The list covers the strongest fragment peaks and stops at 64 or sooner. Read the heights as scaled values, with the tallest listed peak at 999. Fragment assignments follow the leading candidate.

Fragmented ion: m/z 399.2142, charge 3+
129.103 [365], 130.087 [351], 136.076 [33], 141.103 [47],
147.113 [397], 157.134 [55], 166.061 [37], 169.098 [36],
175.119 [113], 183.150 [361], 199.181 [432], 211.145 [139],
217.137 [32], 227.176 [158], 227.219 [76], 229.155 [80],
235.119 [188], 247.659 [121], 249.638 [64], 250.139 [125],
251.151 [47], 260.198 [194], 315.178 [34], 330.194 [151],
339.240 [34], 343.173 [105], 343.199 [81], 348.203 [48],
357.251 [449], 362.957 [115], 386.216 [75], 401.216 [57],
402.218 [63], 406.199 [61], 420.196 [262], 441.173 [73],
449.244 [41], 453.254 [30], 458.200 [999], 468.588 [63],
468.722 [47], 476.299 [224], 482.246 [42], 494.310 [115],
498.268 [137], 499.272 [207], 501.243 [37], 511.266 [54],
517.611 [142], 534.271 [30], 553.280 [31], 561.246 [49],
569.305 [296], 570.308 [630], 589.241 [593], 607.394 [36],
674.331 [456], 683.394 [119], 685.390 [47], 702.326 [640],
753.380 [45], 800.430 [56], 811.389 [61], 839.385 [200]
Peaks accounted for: y1-H2O (129.10), y1-NH3 (130.09), y1 (147.11), int. PL-CO (183.15), int. PL (211.15), int. HP (235.12), y4 2+ (247.66), int. IH (251.15), y2 (260.20), a3 (315.18), y3-H2O (339.24), b3 (343.17), int. IHP (348.20), y3 (357.25), b7 2+ (420.20), b4-NH3 (441.17), b4 (458.20), b8 2+ (468.72), y4-H2O (476.30), y4 (494.31), y9-H2O 2+ (511.27), a5 (561.25), b5 (589.24), y5 (607.39), a6 (674.33), b6 (702.33), a7 (811.39), b7 (839.39)
Candidate peptides:
1) RGEDMIHPLK, 99%
Theoretical neutral mass: 1194.6179 Da | Bonds covered: 7 of 9 | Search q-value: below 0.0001 | From protein: DnaJ homolog subfamily A member 2 (dnaja2b, Q7ZVS0) | Species: Danio rerio | Precursor neutral mass: 1194.621 Da | Order not shown by the fragments: R1-E3

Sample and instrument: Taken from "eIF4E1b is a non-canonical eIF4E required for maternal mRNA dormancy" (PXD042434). The material is from Danio rerio. The study asks how the germline-specific cap-binding protein eIF4E1b stores and represses maternal mRNAs in zebrafish. Interaction partners were identified by anti-GFP immunoprecipitation with mass spectrometry from oocytes and embryos expressing GFP-tagged eIF4E1b or eIF4E1c, with wild-type lysates as bead controls. TMT proteomics of embryo stages and proteomics of mutant gonads were also performed. Proteins were digested with trypsin. Fragmentation method: HCD.